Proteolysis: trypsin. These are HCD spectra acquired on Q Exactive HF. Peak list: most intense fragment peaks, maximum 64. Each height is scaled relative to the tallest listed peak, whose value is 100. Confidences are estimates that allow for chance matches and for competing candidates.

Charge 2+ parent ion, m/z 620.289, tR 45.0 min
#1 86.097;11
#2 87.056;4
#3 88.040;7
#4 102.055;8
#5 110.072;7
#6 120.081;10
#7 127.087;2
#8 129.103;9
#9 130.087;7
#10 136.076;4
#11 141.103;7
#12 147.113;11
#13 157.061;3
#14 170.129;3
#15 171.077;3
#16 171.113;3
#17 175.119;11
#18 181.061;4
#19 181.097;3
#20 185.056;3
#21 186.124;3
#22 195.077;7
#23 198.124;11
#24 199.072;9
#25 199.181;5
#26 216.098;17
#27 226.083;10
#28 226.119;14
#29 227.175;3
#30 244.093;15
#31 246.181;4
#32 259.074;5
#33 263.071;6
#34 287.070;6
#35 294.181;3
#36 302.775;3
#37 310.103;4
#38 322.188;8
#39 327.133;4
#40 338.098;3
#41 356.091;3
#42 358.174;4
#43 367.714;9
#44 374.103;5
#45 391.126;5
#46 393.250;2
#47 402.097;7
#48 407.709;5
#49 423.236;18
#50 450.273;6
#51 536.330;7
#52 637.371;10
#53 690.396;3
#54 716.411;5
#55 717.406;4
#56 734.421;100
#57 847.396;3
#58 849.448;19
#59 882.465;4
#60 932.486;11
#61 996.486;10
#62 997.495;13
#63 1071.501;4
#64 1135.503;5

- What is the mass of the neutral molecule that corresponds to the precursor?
  1238.563 Da; that is (m/z − 1.00728) times 2.

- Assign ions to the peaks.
  175.119 -> y1; 322.188 -> y2; 423.236 -> y3; 637.371 -> y5; 734.421 -> y6; 367.714 -> y6 2+; 849.448 -> y7; 996.486 -> y8; 244.093 -> b2; 391.126 -> b3; 716.411 -> y6-H2O; 932.486 -> y8-CH4SO; 226.083 -> b2-H2O; 327.133 -> b3-CH4SO; 374.103 -> b3-NH3; 87.056 -> a1; 216.098 -> a2; 263.071 -> internal M[Oxidation]D; 86.097 -> imm. L/I; 88.040 -> imm. D; 102.055 -> imm. E; 120.081 -> imm. F; 997.495 -> y8 13C

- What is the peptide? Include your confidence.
  NEM[Oxidation]DPTLTFR (99%)

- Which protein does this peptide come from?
  Succinate dehydrogenase [ubiquinone] iron-sulfur subunit, mitochondrial (SdhB, P21914), residues 88 to 97; number of other genes with the same peptide: 1.

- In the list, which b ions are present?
  b2 and b3.